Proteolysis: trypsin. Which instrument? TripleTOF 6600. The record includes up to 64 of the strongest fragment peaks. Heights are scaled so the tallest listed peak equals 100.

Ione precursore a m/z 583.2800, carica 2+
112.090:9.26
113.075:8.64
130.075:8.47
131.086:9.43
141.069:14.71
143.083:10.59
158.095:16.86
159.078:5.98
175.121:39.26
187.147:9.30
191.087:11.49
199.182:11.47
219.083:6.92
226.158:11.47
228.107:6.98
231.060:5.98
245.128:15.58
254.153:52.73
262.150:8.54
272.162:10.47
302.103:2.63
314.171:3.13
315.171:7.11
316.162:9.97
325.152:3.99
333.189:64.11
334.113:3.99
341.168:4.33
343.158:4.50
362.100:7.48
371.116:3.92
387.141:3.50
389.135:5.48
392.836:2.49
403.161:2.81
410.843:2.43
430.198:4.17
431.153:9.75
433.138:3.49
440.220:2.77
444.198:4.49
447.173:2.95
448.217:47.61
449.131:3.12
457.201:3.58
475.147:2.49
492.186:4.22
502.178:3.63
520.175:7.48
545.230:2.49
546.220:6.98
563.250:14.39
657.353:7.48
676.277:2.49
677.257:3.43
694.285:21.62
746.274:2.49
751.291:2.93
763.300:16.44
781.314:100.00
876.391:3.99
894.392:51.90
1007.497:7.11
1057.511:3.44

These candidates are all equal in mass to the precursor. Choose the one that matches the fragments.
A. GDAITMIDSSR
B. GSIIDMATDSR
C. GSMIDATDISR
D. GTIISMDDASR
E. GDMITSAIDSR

Answer: D
Per candidate, the matched b and y ions number 2 for A, 2 for B, 2 for C, 11 for D and 2 for E.

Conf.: confident, 99%
Identified fragments: 141.07 = b2-H2O; 158.10 = y1-NH3; 159.08 = b2; 175.12 = y1; 191.09 = internal SM-CO; 219.08 = internal SM; 231.06 = internal DD; 245.13 = y2-NH3; 254.15 = b3-H2O; 262.15 = y2; 272.16 = b3; 315.17 = y3-H2O; 316.16 = y3-NH3; 333.19 = y3; 362.10 = internal MDD; 389.14 = internal DDAS; 430.20 = y4-H2O; 433.14 = internal MDDA; 448.22 = y4; 545.23 = y5-H2O; 546.22 = y5-NH3; 563.25 = y5; 676.28 = y6-H2O; 677.26 = y6-NH3; 694.29 = y6; 763.30 = y7-H2O; 781.31 = y7; 876.39 = y8-H2O; 894.39 = y8; 1007.50 = y9